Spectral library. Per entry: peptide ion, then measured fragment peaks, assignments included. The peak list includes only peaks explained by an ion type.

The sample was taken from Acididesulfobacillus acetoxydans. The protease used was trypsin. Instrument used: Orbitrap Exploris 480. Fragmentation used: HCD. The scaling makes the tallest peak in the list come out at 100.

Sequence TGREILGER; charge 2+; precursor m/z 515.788
102.056 6 E immonium
112.088 11 R-NH3 immonium
158.093 8 y1-NH3
159.077 6 b2
175.120 100 y1
287.138 11 y2-NH3
315.178 6 b3
361.185 14 y3
474.269 12 y4
506.779 15 precursor-H2O(2+)
507.279 26 precursor-NH3(2+)
557.307 7 b5
587.352 12 y5
670.390 12 b6
716.396 19 y6
727.415 8 b7
828.463 11 a8
856.457 33 b8
P(correct): 0.99

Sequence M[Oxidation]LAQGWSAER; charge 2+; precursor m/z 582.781
104.053 28 M immonium
175.120 51 y1
233.133 83 a2
261.129 46 b2
332.164 31 b3
648.311 19 y5
705.331 58 y6
833.395 66 y7
904.434 100 y8
P(correct): 0.99